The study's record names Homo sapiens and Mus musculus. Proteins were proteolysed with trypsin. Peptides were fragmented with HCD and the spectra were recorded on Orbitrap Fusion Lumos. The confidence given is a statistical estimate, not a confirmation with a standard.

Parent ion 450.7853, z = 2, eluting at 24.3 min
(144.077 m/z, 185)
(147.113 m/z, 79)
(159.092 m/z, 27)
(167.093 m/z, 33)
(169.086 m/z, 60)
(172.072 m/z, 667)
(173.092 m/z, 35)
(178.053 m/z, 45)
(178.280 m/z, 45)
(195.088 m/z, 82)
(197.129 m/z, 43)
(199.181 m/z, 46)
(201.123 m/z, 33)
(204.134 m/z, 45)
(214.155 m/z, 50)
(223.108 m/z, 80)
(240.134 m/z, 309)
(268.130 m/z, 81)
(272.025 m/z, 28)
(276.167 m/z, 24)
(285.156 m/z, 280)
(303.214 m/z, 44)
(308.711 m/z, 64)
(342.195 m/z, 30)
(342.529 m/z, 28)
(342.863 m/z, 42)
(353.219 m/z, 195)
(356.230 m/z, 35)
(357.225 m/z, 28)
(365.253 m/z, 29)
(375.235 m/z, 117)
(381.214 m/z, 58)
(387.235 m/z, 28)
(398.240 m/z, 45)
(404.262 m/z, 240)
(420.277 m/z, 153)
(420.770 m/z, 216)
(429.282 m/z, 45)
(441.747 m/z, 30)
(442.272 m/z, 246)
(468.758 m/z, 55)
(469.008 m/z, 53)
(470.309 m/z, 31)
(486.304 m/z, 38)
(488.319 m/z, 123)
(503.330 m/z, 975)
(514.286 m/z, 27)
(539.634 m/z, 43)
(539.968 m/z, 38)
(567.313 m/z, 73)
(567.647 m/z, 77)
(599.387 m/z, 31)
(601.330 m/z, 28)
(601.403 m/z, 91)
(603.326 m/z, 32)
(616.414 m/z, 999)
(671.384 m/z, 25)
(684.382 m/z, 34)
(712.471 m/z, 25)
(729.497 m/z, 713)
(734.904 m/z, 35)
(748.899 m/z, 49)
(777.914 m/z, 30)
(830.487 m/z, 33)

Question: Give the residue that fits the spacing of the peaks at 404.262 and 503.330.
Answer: Subtraction gives 99.068, which matches the residue mass of valine (V) (99.068).

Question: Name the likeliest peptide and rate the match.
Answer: [Carbamyl]-QIIVTRK - good

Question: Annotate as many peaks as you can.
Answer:
mz,ion
144.077,a1
147.113,y1
172.072,b1
201.123,internal VT
268.130,b2-NH3
285.156,b2
303.214,y2
308.711,y5^2
357.225,internal VTR
365.253,y6^2
381.214,b3-NH3
387.235,y3-NH3
398.240,b3
404.262,y3
442.272,p-NH3^2
470.309,internal IVTR
486.304,y4-NH3
503.330,y4
599.387,y5-NH3
616.414,y5
712.471,y6-NH3
729.497,y6

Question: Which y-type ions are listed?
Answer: y1, y2, y3, y4, y5 and y6.

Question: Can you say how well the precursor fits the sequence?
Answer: Referenced to the computed m/z of 450.7849, the error is +0.9 ppm.

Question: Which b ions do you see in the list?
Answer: b1, b2 and b3.